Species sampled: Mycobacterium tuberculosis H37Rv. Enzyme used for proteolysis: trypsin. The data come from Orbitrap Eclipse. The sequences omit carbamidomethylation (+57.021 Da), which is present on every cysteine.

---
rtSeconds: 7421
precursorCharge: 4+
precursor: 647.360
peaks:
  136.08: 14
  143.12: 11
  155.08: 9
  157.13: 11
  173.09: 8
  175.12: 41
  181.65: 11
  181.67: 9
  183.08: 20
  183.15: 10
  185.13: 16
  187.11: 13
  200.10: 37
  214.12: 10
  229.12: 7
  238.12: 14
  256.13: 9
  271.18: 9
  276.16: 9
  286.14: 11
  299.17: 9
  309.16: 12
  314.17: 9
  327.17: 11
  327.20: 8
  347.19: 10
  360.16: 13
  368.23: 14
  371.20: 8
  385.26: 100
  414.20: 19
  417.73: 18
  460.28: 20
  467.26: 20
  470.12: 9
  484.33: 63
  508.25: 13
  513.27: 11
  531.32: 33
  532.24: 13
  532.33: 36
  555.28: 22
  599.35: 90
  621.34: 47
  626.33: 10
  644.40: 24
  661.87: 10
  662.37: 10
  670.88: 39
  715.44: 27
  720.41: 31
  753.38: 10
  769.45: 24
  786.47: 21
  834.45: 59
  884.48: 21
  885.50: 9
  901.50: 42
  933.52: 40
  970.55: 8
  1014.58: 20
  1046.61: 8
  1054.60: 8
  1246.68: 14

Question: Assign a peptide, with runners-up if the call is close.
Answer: AHELGLVNVLAEPGTALDAAIALAEK (confidence 99%)

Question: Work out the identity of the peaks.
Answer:
  276.16 y2
  347.19 y3
  460.28 y4
  531.32 y5
  644.40 y6
  715.44 y7
  786.47 y8
  901.50 y9
  1014.58 y10
  670.88 y14++
  508.25 b5
  621.34 b6
  720.41 b7
  834.45 b8
  417.73 b8++
  933.52 b9
  467.26 b9++
  1046.61 b10
  1246.68 b12
  769.45 y8-NH3
  884.48 y9-NH3
  661.87 y14-H2O++
  662.37 y14-NH3++
  155.08 int. PG
  157.13 int. LA-CO
  173.09 int. TA
  185.13 int. LA
  214.12 int. VN
  229.12 int. LD
  238.12 int. PGT-H2O
  256.13 int. PGT
  314.17 int. LAE
  327.17 int. PGTA
  327.20 int. LVN
  371.20 int. ALDA

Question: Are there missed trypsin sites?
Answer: No missed sites.

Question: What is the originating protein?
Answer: Enoyl-CoA hydratase EchA19 (echA1, P96404), residues 175 to 200.